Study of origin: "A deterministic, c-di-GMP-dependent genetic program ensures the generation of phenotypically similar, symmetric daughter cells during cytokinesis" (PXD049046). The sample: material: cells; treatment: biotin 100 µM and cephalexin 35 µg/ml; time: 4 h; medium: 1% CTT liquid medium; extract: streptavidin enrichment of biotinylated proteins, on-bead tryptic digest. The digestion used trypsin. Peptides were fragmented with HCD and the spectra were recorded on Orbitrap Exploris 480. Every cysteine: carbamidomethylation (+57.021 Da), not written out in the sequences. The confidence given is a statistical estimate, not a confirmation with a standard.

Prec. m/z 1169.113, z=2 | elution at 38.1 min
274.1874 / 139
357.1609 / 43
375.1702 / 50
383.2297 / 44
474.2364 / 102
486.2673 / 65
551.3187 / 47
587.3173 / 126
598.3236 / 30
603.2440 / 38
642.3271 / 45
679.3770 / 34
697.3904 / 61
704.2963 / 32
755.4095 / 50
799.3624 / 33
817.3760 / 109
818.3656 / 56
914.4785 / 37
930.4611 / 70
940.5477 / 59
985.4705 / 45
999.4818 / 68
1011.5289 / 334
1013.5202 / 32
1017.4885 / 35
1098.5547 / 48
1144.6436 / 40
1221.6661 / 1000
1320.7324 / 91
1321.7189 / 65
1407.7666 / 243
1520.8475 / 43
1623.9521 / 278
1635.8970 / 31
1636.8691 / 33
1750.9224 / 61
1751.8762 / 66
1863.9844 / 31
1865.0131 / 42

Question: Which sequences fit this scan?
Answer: LTCVIDDISVPLPPMVTPDVR, probability 0.99

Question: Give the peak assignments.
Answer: 274.1874 = y2; 357.1609 = b3-H2O; 375.1702 = b3; 474.2364 = b4; 486.2673 = y4; 587.3173 = b5; 799.3624 = b7-H2O; 817.3760 = b7; 914.4785 = y8; 930.4611 = b8; 999.4818 = b9-H2O; 1011.5289 = y9; 1017.4885 = b9; 1098.5547 = b10-H2O; 1221.6661 = y11; 1320.7324 = y12; 1407.7666 = y13; 1520.8475 = y14; 1750.9224 = b16; 1863.9844 = y17

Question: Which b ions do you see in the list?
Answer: b3, b4, b5, b7, b8, b9 and b16.

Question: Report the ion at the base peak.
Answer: m/z 1221.6661 is y11: the last 11 residues (PLPPMVTPDVR), charge 1+.

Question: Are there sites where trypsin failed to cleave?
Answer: None were missed.

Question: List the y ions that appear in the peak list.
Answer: y2, y4, y8, y9, y11, y12, y13, y14 and y17.